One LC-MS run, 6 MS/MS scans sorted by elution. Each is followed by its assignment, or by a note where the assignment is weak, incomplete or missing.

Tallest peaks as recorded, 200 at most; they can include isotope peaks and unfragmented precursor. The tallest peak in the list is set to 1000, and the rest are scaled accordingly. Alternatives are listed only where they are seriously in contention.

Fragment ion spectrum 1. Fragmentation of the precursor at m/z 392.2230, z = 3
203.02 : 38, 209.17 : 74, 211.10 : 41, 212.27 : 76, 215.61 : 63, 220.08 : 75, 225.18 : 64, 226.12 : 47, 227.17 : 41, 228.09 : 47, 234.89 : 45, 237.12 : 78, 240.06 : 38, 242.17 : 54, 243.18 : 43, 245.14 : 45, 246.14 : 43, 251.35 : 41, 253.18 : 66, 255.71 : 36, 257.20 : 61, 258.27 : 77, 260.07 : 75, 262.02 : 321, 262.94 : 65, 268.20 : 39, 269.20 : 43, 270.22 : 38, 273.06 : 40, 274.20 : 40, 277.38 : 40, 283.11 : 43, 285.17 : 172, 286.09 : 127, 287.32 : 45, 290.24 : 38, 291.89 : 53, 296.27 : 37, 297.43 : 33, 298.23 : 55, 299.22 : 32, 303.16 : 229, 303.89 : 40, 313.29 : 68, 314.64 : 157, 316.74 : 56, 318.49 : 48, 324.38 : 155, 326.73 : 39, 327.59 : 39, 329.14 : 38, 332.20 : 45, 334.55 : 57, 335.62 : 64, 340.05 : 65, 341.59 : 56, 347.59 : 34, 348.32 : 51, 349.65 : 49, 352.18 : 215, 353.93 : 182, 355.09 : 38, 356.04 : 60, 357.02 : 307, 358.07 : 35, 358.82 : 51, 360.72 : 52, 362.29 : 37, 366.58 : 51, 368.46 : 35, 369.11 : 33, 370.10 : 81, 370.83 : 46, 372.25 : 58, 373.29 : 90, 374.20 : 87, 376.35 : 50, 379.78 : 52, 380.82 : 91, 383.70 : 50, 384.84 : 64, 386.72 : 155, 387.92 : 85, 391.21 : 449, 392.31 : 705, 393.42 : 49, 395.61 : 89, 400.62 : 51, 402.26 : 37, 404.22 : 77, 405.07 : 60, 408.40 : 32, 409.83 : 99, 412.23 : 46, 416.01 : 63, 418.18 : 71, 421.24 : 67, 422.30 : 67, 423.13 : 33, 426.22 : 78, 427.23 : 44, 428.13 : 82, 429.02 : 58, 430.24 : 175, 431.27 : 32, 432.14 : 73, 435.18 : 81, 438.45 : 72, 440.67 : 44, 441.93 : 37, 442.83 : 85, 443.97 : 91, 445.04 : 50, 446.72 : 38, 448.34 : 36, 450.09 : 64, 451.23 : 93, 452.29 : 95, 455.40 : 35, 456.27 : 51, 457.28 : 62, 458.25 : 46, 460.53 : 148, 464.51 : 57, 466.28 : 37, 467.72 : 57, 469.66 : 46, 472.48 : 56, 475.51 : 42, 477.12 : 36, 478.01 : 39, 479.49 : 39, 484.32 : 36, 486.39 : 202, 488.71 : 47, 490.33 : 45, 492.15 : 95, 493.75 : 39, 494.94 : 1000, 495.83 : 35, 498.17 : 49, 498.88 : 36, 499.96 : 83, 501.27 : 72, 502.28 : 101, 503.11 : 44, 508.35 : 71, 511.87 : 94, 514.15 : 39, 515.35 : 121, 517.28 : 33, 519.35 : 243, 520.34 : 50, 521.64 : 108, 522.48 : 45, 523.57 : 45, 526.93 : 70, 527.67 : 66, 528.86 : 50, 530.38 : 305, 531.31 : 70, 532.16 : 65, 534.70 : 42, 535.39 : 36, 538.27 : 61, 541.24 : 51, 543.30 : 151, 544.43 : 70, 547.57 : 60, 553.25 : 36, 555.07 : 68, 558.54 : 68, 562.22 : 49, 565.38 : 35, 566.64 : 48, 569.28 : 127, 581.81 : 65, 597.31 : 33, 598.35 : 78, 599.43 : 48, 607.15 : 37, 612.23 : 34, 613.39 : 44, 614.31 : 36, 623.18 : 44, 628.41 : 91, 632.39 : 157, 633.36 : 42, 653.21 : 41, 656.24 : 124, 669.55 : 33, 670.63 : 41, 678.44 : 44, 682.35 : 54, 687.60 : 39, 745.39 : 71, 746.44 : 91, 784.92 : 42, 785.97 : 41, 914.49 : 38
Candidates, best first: {"DASRLLKESR": "high"}
Formula: C48H87N17O17; Intensity explained: 19%; Backbone bonds with an ion: 7 of 9; Measured neutral mass: 1173.647 Da
Ion assignments:
262.02 → y(2)
519.35 → y(4)
632.39 → y(5)
451.23 → y(7)++
494.94 → y(8)++
530.38 → y(9)++
430.24 → b(4)
543.30 → b(5)
502.28 → y(4)-NH3
373.29 → y(6)++ or y(3)-H2O
431.27 → b(4) isotope
503.11 → y(4)-NH3 isotope
520.34 → y(4) isotope
544.43 → b(5) isotope
633.36 → y(5) isotope

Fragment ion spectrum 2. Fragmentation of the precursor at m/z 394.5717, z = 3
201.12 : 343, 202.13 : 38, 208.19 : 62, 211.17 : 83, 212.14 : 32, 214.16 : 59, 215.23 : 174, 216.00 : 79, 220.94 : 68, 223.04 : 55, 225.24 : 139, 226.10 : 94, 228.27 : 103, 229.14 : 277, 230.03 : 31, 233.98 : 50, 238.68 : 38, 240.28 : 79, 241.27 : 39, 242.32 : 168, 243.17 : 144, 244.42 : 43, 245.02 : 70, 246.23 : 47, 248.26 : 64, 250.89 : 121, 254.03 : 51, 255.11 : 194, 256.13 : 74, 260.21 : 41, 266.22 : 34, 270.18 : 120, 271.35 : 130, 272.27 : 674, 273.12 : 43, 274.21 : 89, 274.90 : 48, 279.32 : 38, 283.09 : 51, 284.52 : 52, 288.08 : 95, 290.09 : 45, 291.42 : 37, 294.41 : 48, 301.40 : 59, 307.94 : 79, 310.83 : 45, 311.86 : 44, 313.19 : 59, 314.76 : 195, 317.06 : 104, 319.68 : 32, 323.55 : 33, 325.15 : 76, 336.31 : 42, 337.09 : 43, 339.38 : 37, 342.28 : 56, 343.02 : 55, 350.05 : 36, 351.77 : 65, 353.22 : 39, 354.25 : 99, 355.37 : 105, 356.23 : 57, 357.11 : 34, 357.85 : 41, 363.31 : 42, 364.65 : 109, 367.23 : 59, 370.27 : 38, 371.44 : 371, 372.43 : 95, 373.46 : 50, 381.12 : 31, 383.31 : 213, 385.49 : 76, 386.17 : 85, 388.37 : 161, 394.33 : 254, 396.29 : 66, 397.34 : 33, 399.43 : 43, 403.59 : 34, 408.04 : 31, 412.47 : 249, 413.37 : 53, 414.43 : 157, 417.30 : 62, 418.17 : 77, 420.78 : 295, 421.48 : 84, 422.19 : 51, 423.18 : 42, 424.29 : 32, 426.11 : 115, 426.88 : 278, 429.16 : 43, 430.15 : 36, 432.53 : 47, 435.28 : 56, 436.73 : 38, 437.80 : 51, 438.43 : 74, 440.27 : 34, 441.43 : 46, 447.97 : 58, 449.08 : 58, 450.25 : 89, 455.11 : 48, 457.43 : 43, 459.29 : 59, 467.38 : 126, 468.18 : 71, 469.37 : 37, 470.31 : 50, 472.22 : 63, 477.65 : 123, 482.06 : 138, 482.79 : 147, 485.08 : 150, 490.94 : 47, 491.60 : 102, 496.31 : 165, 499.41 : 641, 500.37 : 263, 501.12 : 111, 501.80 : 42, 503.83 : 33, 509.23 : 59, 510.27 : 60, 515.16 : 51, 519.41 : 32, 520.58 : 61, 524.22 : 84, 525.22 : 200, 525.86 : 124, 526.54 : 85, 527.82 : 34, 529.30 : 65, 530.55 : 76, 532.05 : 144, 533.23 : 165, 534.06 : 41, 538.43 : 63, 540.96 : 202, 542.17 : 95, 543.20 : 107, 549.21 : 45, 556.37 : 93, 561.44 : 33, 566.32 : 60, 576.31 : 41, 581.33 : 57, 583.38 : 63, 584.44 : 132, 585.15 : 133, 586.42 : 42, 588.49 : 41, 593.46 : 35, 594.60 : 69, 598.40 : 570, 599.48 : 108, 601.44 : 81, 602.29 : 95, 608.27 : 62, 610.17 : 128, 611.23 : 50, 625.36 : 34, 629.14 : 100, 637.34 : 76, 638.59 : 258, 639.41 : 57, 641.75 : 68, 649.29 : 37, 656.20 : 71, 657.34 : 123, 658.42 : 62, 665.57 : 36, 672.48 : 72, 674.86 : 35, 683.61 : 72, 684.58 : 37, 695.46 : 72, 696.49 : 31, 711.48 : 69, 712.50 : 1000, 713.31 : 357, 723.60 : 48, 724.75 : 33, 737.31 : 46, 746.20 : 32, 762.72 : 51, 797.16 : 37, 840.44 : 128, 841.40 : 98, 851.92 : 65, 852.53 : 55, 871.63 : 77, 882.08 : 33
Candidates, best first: {"VELKNVQVPR": "high"}
Formula: C52H92N16O15; Intensity explained: 28%; Backbone bonds with an ion: 7 of 9; Measured neutral mass: 1180.693 Da
Ion assignments:
272.27 → y(2)
371.44 → y(3)
499.41 → y(4)
598.40 → y(5)
712.50 → y(6)
420.78 → y(7)++
477.65 → y(8)++
229.14 → b(2)
584.44 → b(5)
354.25 → y(3)-NH3
211.17 → b(2)-H2O
201.12 → a(2)
372.43 → y(3) isotope
500.37 → y(4) isotope
599.48 → y(5) isotope
713.31 → y(6) isotope

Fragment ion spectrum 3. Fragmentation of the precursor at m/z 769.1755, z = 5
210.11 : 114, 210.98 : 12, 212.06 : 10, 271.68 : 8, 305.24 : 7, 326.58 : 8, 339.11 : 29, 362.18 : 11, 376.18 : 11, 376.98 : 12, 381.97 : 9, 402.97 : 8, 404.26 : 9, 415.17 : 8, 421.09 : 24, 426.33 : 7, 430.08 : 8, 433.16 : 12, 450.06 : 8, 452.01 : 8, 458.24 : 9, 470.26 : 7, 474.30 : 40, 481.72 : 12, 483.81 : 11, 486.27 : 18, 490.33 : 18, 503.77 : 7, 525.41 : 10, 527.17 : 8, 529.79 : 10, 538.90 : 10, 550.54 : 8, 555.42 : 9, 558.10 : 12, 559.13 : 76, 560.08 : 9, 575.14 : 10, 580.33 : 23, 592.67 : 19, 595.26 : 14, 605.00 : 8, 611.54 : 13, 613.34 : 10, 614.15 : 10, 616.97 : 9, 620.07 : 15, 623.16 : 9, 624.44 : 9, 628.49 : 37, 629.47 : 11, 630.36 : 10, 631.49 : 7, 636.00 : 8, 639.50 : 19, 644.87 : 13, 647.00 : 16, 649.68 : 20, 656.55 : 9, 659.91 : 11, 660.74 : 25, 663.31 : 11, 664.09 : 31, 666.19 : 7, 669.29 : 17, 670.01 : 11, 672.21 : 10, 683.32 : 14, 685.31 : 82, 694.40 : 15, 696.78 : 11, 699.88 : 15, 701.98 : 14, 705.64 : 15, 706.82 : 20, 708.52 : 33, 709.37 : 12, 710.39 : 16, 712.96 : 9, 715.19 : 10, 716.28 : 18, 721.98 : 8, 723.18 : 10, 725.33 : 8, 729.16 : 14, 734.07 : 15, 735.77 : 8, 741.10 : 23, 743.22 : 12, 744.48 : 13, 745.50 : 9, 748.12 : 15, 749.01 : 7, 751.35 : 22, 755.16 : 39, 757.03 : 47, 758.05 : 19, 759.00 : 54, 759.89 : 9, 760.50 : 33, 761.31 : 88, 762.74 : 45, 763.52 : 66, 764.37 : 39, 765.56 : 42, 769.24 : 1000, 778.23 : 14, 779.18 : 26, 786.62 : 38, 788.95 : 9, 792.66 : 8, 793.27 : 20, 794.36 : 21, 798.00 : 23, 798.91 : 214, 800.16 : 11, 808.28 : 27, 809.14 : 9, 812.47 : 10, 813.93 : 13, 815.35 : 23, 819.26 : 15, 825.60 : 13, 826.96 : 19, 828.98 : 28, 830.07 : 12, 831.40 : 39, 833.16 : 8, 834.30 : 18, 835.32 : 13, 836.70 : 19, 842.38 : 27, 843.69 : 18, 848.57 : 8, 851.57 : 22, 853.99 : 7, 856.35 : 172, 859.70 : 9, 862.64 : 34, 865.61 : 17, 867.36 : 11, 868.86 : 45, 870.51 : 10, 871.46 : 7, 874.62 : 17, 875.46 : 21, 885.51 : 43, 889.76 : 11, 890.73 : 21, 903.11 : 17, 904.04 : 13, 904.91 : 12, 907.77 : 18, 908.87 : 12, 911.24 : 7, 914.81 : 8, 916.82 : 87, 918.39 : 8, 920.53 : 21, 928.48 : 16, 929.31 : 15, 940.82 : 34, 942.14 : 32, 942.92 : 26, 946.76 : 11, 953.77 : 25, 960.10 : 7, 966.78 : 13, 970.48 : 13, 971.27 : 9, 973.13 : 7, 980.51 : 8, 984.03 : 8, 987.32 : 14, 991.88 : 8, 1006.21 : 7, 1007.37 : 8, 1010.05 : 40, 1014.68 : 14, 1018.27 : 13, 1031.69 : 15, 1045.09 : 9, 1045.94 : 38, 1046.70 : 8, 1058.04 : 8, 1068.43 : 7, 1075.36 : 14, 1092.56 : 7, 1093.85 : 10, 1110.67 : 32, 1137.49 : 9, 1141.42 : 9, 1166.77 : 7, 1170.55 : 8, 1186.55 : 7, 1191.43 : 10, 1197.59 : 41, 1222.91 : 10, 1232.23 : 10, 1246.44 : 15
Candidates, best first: {"RMHFITVSFIMC[Carbamidomethyl]C[Carbamidomethyl]MFGIFFIYFNDLVLEYK": "low"}
Measured neutral mass: 3840.841 Da
Ion assignments:
856.35 → y(13)++
685.31 → b(5)
885.51 → b(7)
842.38 → b(13)++
1010.05 → b(16)++

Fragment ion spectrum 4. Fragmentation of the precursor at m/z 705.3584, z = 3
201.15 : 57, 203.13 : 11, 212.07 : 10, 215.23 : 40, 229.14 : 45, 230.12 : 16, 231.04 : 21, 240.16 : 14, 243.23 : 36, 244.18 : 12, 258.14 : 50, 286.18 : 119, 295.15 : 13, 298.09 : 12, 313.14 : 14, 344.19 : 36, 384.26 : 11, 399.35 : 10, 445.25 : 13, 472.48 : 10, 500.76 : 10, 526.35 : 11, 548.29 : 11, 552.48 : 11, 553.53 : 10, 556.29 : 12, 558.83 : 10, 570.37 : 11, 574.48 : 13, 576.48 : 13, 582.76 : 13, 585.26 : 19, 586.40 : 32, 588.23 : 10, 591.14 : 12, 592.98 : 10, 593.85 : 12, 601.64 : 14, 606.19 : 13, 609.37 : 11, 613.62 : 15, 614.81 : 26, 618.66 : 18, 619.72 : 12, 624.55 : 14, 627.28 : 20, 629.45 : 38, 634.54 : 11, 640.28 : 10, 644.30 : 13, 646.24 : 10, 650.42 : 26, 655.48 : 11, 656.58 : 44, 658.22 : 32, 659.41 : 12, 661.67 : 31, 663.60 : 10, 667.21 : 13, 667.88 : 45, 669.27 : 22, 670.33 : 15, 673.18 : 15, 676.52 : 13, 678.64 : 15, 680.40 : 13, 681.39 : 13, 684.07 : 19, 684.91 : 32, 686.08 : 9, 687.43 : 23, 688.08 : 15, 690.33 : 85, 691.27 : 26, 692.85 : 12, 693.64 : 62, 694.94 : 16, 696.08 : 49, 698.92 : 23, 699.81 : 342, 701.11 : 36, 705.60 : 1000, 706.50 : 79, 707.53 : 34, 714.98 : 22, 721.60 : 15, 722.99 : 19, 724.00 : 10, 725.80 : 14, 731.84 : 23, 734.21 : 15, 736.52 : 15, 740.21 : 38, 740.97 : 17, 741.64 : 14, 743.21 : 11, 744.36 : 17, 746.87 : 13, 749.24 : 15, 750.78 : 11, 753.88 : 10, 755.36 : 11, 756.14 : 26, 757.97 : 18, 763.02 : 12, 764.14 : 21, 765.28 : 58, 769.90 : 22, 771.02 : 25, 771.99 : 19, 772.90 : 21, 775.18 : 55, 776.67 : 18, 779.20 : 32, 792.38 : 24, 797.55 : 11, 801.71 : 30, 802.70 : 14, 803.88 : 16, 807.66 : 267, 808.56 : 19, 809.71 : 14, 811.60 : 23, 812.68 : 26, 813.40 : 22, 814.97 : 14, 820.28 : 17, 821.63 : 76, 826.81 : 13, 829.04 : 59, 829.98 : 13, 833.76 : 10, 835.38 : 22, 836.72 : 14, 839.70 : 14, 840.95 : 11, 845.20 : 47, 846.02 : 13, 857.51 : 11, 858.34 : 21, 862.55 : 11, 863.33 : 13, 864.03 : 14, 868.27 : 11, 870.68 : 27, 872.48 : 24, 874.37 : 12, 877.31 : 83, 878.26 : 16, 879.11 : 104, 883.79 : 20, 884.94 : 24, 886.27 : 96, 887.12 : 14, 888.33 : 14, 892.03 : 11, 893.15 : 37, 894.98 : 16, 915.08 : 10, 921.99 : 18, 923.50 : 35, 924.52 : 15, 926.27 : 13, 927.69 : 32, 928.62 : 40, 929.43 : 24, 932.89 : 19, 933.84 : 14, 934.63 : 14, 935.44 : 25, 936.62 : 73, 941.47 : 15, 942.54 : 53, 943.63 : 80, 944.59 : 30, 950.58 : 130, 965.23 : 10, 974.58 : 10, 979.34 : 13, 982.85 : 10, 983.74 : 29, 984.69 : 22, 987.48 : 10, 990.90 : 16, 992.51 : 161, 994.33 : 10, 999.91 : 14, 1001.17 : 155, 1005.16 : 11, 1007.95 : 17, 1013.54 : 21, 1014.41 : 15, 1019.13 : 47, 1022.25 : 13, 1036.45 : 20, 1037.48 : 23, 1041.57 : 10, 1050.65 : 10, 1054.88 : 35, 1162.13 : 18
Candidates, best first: unknown
Measured neutral mass: 2113.053 Da

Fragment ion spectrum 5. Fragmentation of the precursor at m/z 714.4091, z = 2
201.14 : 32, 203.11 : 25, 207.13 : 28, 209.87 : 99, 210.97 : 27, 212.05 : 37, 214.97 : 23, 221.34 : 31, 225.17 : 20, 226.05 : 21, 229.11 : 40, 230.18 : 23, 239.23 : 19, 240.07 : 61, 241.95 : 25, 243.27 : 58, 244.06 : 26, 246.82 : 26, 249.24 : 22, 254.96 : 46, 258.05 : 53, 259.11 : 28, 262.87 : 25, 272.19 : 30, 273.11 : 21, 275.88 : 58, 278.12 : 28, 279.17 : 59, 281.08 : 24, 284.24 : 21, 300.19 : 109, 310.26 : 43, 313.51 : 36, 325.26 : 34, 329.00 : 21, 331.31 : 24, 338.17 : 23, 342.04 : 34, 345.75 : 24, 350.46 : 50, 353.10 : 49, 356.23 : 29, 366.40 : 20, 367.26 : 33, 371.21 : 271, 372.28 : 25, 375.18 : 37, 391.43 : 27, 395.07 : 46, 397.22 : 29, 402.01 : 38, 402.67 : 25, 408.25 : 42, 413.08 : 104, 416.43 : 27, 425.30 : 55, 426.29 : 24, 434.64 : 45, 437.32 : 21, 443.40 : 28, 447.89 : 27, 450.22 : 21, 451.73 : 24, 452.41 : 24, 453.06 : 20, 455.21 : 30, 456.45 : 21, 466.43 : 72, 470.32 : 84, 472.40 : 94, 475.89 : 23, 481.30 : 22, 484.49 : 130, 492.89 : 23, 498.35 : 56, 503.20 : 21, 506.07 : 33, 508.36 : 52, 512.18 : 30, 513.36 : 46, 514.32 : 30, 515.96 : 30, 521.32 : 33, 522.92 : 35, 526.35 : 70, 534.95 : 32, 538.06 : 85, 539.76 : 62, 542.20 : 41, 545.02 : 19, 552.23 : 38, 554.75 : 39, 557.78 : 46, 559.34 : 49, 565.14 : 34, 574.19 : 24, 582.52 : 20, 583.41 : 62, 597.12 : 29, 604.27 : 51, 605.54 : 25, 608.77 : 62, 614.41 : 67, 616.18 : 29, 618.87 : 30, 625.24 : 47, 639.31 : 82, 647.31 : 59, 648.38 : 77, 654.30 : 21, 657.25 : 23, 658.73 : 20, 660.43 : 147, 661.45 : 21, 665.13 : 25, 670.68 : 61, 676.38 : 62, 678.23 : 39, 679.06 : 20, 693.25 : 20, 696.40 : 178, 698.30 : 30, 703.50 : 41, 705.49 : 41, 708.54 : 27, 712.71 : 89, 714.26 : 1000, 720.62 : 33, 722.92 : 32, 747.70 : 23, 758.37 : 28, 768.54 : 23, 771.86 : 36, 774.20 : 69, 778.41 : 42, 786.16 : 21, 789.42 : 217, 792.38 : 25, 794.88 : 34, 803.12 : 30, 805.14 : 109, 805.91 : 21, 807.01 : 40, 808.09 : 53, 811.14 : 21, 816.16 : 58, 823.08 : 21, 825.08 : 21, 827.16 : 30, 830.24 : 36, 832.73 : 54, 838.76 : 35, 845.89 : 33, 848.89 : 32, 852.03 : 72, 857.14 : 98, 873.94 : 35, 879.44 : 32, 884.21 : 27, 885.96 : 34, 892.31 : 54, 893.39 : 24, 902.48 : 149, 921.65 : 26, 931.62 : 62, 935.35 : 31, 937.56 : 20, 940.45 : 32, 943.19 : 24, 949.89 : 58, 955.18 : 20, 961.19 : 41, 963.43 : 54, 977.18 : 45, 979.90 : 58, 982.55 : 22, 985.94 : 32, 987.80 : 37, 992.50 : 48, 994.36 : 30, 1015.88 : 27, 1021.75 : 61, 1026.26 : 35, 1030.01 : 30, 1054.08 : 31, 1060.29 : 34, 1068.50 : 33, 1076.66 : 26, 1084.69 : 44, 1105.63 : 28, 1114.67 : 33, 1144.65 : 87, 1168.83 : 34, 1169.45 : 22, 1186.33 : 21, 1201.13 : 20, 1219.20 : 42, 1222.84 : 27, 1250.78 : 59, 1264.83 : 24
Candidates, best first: {"GLIELIETSPSLR": "fairly high"}
Formula: C63H110N16O21; Intensity explained: 12%; Backbone bonds with an ion: 7 of 12; Measured neutral mass: 1426.804 Da
Ion assignments:
375.18 → y(3)
472.40 → y(4)
559.34 → y(5)
660.43 → y(6)
789.42 → y(7)
902.48 → y(8)
1144.65 → y(10)
284.24 → b(3)
526.35 → b(5)
639.31 → b(6)
768.54 → b(7)
498.35 → a(5)
705.49 → p-H2O++
661.45 → y(6) isotope

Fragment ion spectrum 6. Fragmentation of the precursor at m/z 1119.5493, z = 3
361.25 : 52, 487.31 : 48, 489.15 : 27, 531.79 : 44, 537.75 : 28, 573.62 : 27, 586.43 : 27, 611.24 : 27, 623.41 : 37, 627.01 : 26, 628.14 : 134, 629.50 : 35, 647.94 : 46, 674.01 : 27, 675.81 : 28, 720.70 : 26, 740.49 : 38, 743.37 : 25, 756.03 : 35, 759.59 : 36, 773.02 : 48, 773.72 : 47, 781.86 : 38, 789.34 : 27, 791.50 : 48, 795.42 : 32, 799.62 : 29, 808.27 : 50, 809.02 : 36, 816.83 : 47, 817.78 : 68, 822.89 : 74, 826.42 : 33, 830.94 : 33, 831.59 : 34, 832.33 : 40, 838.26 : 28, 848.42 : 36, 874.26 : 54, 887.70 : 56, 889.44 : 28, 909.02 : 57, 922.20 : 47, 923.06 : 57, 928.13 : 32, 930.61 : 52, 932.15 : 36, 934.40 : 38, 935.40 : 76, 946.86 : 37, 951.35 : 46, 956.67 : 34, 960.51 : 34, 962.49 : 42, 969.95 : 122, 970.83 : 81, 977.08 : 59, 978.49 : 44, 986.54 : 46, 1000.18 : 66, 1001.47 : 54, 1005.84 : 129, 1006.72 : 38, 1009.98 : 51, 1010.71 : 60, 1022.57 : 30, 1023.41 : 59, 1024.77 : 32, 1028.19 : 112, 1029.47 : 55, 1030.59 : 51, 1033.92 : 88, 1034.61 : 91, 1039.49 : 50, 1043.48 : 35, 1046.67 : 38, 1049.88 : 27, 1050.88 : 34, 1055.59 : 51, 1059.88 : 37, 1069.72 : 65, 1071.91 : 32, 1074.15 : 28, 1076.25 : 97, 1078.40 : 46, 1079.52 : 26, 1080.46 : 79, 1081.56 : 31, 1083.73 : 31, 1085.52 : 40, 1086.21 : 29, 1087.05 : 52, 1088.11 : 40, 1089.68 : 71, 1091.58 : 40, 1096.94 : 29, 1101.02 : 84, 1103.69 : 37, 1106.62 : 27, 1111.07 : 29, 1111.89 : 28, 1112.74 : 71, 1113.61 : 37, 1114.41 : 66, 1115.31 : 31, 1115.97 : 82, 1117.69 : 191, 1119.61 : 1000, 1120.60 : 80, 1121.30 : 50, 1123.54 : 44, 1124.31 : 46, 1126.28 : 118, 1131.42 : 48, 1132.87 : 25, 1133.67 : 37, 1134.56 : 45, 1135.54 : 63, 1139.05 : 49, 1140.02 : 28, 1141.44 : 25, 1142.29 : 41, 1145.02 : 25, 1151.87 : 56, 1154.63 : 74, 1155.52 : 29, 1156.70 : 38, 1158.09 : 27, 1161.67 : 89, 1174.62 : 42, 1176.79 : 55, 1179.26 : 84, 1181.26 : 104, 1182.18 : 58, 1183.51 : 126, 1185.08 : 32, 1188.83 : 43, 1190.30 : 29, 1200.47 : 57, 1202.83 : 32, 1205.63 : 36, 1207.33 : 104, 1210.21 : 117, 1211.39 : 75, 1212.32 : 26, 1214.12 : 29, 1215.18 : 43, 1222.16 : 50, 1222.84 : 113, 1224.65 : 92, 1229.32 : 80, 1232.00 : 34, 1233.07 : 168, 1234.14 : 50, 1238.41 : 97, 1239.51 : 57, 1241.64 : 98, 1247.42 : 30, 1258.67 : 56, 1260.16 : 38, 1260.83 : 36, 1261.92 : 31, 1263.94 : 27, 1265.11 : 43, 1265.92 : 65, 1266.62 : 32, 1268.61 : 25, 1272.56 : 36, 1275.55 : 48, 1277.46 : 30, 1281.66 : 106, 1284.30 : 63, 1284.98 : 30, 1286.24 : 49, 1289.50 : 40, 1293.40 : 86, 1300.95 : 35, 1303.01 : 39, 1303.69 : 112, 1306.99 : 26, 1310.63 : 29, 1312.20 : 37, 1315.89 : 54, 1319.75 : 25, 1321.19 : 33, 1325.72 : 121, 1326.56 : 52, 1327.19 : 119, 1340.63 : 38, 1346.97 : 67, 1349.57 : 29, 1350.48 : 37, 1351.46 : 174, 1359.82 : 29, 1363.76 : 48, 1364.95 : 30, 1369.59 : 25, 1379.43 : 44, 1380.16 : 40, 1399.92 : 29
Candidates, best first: unassigned
Measured neutral mass: 3355.626 Da

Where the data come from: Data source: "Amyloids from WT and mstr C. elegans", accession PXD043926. The sample under study is from Caenorhabditis elegans. The study profiles the amyloid proteome of Caenorhabditis elegans, comparing wild-type (N2) worms with an mstr strain. Amyloids were enriched from young adult worms and analysed by bottom-up proteomics. Conditions of this sample: strain: N2; genotype: wild type; material: whole worms; time: young adult; extract: amyloid enrichment (water-recovered, NaCl-precipitated insoluble fraction). Proteolysis: trypsin. Acquisition: HCD on Orbitrap Fusion Lumos. Fragment m/z values are accurate only to about 0.5.